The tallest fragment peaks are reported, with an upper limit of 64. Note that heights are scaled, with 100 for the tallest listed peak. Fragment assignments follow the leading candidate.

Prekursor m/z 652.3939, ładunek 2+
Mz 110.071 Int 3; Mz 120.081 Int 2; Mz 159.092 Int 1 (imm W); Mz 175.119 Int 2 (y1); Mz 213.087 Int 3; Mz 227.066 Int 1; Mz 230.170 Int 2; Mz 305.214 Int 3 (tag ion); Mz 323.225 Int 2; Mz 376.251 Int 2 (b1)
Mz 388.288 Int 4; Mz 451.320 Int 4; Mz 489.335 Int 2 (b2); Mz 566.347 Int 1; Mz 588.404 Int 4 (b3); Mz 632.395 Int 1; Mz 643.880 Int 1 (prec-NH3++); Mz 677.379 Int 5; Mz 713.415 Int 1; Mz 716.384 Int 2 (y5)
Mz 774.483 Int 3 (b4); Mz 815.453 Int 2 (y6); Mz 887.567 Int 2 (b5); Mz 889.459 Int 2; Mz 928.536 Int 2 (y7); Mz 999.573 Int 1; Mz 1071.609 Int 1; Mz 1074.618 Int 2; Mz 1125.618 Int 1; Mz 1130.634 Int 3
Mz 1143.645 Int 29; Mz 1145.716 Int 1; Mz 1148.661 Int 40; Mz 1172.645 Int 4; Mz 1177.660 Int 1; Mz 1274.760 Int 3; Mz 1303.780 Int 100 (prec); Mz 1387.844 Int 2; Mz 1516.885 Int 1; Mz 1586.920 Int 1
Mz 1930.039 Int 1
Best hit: [+304.2071]-AIVWLQNR (confidence 0.90)
Calculated monoisotopic mass: 1302.7733 Da
Error: -0.0 ppm
Backbone bonds with an ion: 6 of 7
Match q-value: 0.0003
Observed mass: 1302.773 Da
Order not fixed by the main ion series: Q6-N7

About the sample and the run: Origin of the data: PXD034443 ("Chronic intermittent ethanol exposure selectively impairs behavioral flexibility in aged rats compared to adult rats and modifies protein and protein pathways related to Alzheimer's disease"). The sample derives from Rattus norvegicus. The sample: material: hippocampus; time: young adult (8 weeks old at start); tmt mix: ethanol gavage and water gavage rats; fraction: 19. The digesting enzyme was trypsin. Instrument = Q Exactive HF.